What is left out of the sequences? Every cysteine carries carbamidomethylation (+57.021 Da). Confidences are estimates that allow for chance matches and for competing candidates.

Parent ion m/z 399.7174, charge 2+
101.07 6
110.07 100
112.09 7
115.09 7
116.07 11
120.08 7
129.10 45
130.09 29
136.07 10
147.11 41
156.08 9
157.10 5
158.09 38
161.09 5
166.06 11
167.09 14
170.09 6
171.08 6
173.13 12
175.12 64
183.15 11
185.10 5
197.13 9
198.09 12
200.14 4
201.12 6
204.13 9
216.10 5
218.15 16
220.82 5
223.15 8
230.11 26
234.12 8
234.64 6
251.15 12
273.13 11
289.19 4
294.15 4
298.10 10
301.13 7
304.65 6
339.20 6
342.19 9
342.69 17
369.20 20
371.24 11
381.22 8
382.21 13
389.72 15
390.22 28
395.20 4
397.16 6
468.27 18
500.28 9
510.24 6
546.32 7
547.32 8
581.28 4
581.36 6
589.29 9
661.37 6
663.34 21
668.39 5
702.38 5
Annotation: 147.11 -> y1 +K, 218.15 -> y2 +A, 289.19 -> y3 +A, 661.37 -> y6 +CVL, 298.10 -> b2 +HC, 397.16 -> b3 +V, 510.24 -> b4 +L, 581.28 -> b5 +A, 129.10 -> y1-H2O, 130.09 -> y1-NH3, 200.14 -> y2-H2O, 201.12 -> y2-NH3, 110.07 -> imm(H)
Possible sequences:
* HCVLAAK (confident)
Molecular formula: C34H59N11O9S | Monoisotopic mass: 797.4218 Da | Intensity explained: 32% | Backbone bonds with an ion: 6 of 6 | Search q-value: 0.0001 | Neutral mass: 797.420 Da | Order taken from the database: none

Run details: Sample organism: Arabidopsis thaliana. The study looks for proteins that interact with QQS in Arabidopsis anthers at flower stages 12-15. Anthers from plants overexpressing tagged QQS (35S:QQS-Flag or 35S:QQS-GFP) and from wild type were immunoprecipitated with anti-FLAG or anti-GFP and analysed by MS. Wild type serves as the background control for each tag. Sample details: material: anthers; time: flower stage 12-15; genotype: wild type; extract: anti-FLAG immunoprecipitation. Enzyme used for proteolysis: trypsin. For these measurements the instrument was LTQ and fragmentation was done by HCD.